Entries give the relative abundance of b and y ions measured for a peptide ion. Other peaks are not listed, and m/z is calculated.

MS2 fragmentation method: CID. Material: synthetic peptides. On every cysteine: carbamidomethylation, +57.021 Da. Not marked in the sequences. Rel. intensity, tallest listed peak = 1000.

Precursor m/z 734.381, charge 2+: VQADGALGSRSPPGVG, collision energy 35
(228.13, 20) "b2"
(299.17, 10) "b3"
(329.18, 50) "y4"
(414.20, 40) "b4"
(426.23, 300) "y5"
(513.27, 140) "y6"
(521.77, 10) "b11 2+"
(527.79, 20) "y12 2+"
(542.26, 50) "b6"
(570.29, 40) "b12 2+"
(618.82, 30) "b13 2+"
(620.82, 60) "y14 2+"
(647.33, 130) "b14 2+"
(655.34, 120) "b7"
(669.37, 100) "y7"
(684.85, 50) "y15 2+"
(696.87, 1000) "b15 2+"
(712.36, 60) "b8"
(756.40, 70) "y8"
(799.39, 30) "b9"
(813.42, 320) "y9"
(926.51, 160) "y10"
(955.50, 210) "b10"
(997.54, 20) "y11"
(1042.53, 360) "b11"
(1054.56, 100) "y12"
(1139.58, 50) "b12"
(1169.59, 50) "y13"
(1240.63, 100) "y14"

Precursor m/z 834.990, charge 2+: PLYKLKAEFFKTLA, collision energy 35
(374.21, 20) "b3"
(432.28, 20) "y4"
(502.30, 40) "b4"
(579.35, 20) "y5"
(615.39, 60) "b5"
(619.35, 40) "b10 2+"
(683.40, 130) "b11 2+"
(726.42, 50) "y6"
(729.92, 60) "y12 2+"
(733.92, 140) "b12 2+"
(743.48, 40) "b6"
(790.47, 1000) "b13 2+"
(814.52, 30) "b7"
(855.46, 20) "y7"
(926.50, 50) "y8"
(943.56, 60) "b8"
(1054.59, 40) "y9"
(1090.63, 40) "b9"
(1167.68, 40) "y10"
(1237.70, 50) "b10"
(1365.79, 20) "b11"

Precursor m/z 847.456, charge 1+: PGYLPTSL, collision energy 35
(318.14, 220) "b3"
(320.18, 20) "y3"
(417.23, 1000) "y4"
(431.23, 250) "b4"
(528.28, 60) "b5"
(530.32, 140) "y5"
(629.33, 100) "b6"
(693.38, 20) "y6"
(716.36, 310) "b7"